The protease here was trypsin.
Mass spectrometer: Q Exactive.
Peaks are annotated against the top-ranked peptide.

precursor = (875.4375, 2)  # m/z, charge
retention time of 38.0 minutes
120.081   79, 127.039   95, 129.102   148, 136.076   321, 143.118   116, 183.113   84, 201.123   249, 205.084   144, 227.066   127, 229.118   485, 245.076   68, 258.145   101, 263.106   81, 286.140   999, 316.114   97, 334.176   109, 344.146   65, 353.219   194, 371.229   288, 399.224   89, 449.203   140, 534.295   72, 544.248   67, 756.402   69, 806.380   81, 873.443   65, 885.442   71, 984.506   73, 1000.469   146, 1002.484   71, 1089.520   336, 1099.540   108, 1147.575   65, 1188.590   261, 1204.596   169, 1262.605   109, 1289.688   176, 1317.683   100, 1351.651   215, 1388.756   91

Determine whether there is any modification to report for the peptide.
No reportable modification.

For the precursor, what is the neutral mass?
That works out to 1748.860 Da: (m/z − 1.00728) × 2.

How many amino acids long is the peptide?
16 residues long.

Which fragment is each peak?
136.076 imm. Y
201.123 a2
205.084 y2
227.066 ED-H2O internal
229.118 b2
245.076 ED internal
258.145 a3
286.140 b3
316.114 y3-H2O
334.176 GLY internal
344.146 VED internal
371.229 a4
399.224 b4
449.203 DGLY internal
873.443 y8
1002.484 y9
1089.520 y10
1188.590 y11
1204.596 b11
1289.688 a12
1317.683 b12
1351.651 y12

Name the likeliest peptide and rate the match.
LDGLYVSERGNIVEDA [confident, 99%]

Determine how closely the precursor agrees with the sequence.
By calculation the m/z is 875.4363, which means an error of +1.3 ppm.

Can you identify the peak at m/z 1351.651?
The peak at m/z 1351.651 is y12: the last 12 residues (YVSERGNIVEDA), charge 1+.